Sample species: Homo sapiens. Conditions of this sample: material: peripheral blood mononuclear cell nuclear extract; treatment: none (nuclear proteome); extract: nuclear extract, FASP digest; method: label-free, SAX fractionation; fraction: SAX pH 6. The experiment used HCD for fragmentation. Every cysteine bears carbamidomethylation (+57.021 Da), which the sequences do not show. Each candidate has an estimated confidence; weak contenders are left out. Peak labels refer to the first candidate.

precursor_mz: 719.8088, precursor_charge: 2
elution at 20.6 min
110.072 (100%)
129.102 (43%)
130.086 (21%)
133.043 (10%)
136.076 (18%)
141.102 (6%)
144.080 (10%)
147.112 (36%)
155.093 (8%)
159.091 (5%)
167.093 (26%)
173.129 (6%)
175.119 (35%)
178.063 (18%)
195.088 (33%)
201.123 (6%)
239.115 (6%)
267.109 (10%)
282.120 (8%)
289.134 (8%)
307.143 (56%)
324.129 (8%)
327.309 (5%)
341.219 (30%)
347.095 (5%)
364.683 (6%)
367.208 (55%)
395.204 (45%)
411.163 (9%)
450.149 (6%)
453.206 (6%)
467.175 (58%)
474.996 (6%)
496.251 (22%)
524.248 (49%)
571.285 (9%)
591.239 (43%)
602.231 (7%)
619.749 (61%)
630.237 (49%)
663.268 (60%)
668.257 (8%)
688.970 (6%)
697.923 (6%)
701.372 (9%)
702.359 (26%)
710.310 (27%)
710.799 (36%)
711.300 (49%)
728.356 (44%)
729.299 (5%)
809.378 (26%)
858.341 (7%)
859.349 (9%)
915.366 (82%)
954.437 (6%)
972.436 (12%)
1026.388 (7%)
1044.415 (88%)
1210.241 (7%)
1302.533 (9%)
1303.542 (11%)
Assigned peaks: 110.072 = H immonium, 129.102 = y1-18, 130.086 = y1-17, 133.043 = C(cam) immonium, 136.076 = Y immonium, 147.112 = y1, 167.093 = internal-GH-28, 173.129 = a2, 195.088 = internal-GH, 201.123 = b2, 239.115 = internal-HE-28, 267.109 = internal-HE, 282.120 = internal-SGH, 289.134 = y2-18, 307.143 = y2, 324.129 = internal-GHE, 367.208 = a4, 395.204 = b4, 411.163 = internal-SGHE, 450.149 = y3-17, 467.175 = y3, 496.251 = a5, 524.248 = b5, 591.239 = y9(2+), 619.749 = y10(2+), 630.237 = y4, 663.268 = y11(2+), 710.310 = b7, 710.799 = precursor-18(2+), 711.300 = precursor-17(2+), 729.299 = y5, 809.378 = b8, 858.341 = y6, 915.366 = y7, 954.437 = b9-18, 972.436 = b9, 1044.415 = y8
What it could be:
#1 LSGHEGEVYCCK	firm
Modified residues: only the fixed ones
Matched intensity: 80%
Cleavages seen: 11 of 11
From protein: U5 small nuclear ribonucleoprotein 40 kDa protein (SNRNP40, Q96DI7)
Organism: Homo sapiens
Precursor neutral mass: 1437.603 Da
Order not fixed by the main ion series: none